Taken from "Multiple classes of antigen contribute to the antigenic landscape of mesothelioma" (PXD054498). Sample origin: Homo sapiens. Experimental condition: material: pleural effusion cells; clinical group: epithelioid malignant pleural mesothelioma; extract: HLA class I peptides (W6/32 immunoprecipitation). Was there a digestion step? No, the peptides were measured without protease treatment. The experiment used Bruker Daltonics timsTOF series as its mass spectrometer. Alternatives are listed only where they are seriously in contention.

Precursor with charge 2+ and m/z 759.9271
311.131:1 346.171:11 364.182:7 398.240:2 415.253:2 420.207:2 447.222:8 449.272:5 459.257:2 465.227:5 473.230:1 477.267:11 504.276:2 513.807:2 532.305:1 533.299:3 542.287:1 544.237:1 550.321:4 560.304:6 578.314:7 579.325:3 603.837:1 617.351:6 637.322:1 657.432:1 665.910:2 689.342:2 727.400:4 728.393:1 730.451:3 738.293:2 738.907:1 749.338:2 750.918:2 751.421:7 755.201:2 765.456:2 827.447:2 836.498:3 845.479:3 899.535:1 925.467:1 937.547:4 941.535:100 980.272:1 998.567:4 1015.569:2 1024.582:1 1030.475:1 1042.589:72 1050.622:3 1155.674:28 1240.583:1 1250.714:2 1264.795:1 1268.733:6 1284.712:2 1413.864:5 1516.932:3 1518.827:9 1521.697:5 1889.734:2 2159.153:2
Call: YSIITPNILRLES
Probability: 99%
Theoretical neutral mass: 1517.8453 Da; Matched intensity: 78%; Bonds covered: 8 of 12; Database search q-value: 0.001; Protein match: Complement C3 (C3, P01024); Organism: Homo sapiens; Residues the ladder does not order: Y1-S2, P6-N7, R10-L11, E12-S13
Peaks accounted for: 941.535 (y_8), 1042.589 (y_9), 1155.674 (y_10), 477.267 (b_4), 346.171 (b_3-18), 1518.827 (precursor), 364.182 (b_3), 578.314 (b_5), 751.421 (precursor-17^2), 1268.733 (y_11), 617.351 (y_5), 560.304 (b_5-18), 449.272 (a_4), 998.567 (b_9-17), 550.321 (a_5), 579.325 (b_5 13C), 730.451 (y_6), 750.918 (precursor-18^2), 415.253 (SIIT internal), 1015.569 (b_9), 1250.714 (y_11-18), 1284.712 (b_11), 459.257 (b_4-18), 827.447 (y_7-17), 504.276 (y_4), 1024.582 (y_9-18)